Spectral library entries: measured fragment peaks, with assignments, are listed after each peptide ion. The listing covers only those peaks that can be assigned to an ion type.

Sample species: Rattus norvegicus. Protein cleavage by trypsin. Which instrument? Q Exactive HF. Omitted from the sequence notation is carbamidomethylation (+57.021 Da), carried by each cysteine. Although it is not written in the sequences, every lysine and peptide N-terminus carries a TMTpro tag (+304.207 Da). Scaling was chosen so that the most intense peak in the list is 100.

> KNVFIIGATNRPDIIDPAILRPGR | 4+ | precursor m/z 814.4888
	329.193 <3> <y3>
	551.366 <2> <internal PAILR>
	737.516 <3> <b1>
	851.559 <3> <b2>
	862.526 <7> <y8-NH3>
	879.552 <66> <y8>
	922.633 <4> <a3>
	950.628 <6> <b3>
	1069.702 <2> <a4>
	1097.696 <10> <b4>
	1210.781 <9> <b5>
	1220.747 <4> <y11>
	1323.865 <4> <b6>
	1432.829 <2> <y13>
	1823.116 <3> <b11>
	1875.059 <5> <y17>
	1932.079 <3> <y18>
	2035.196 <10> <b13>
	2045.162 <3> <y19>
	2158.247 <2> <y20>
	2261.366 <2> <b15>
	2305.309 <2> <y21>
	2359.369 <2> <b16-NH3>
	2376.391 <41> <b16>
	2544.479 <2> <b18>
	3080.817 <2> <b23>
	3254.935 <100> <prec>
Match probability: 0.99

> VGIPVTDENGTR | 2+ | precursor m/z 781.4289
	158.092 <6> <y1-NH3>
	175.119 <21> <y1>
	305.214 <26> <cleaved tag>
	333.188 <6> <y3>
	376.288 <26> <a1>
	404.282 <54> <b1>
	413.202 <8> <internal PVTD>
	430.204 <10> <y4-NH3>
	447.230 <31> <y4>
	461.304 <70> <b2>
	542.245 <5> <internal PVTDE>
	546.393 <38> <a3>
	558.263 <6> <y5-H2O>
	574.388 <89> <b3>
	576.273 <100> <y5>
	691.300 <9> <y6>
	770.509 <13> <b5>
	792.347 <12> <y7>
	971.446 <8> <y9-NH3>
	972.445 <10> <y9-NH3 iso1>
	986.584 <7> <b7>
	988.469 <60> <y9>
Match probability: 0.99

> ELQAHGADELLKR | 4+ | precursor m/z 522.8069
	110.071 <100> <H immonium>
	175.119 <17> <y1>
	181.108 <5> <internal AH-CO>
	195.087 <5> <internal HG>
	209.103 <5> <internal AH>
	305.214 <8> <cleaved tag>
	381.151 <3> <internal HGAD>
	406.262 <4> <a1>
	434.257 <47> <b1>
	519.346 <4> <a2>
	547.341 <46> <b2>
	590.395 <6> <y2-NH3>
	647.405 <6> <a3>
	675.399 <55> <b3>
	703.481 <3> <y3-NH3>
	718.442 <9> <a4>
	729.410 <4> <b4-NH3>
	746.436 <54> <b4>
	833.588 <11> <y4>
	855.500 <9> <a5>
	883.494 <9> <b5>
	940.516 <8> <b6>
	962.631 <23> <y5>
	1077.658 <5> <y6>
	1126.580 <13> <b8>
	1148.695 <11> <y7>
	1205.716 <99> <y8>
	1227.625 <3> <a9>
	1255.621 <15> <b9>
	1342.775 <74> <y9>
	1368.707 <6> <b10>
	1413.812 <33> <y10>
	1524.847 <13> <y11-NH3>
	1541.870 <9> <y11>
	1654.953 <13> <y12>
	2088.208 <33> <prec>
Match probability: 0.99

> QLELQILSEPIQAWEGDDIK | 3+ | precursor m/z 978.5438
	159.091 <6> <W immonium>
	183.149 <16> <internal PI-CO>
	200.103 <4> <internal QA>
	211.144 <9> <internal PI>
	242.150 <11> <internal LQ>
	305.214 <5> <cleaved tag>
	339.202 <23> <internal PIQ>
	410.239 <12> <internal PIQA>
	433.272 <10> <b1>
	451.320 <50> <y1>
	546.357 <11> <b2>
	564.404 <21> <y2>
	675.399 <50> <b3>
	679.431 <17> <y3>
	725.363 <5> <internal PIQAWE>
	788.483 <49> <b4>
	794.458 <8> <y4>
	851.479 <49> <y5>
	888.546 <5> <a5>
	916.542 <100> <b5>
	962.511 <7> <y6-H2O>
	980.522 <30> <y6>
	1001.630 <4> <a6>
	1029.626 <65> <b6>
	1142.710 <37> <b7>
	1166.600 <29> <y7>
	1211.731 <10> <b8-H2O>
	1229.742 <13> <b8>
	1237.638 <19> <y8>
	1340.774 <26> <b9-H2O>
	1348.672 <4> <y9-NH3>
	1358.785 <20> <b9>
	1365.696 <6> <y9>
	1575.834 <15> <y11>
	1768.016 <8> <b13>
Match probability: 0.99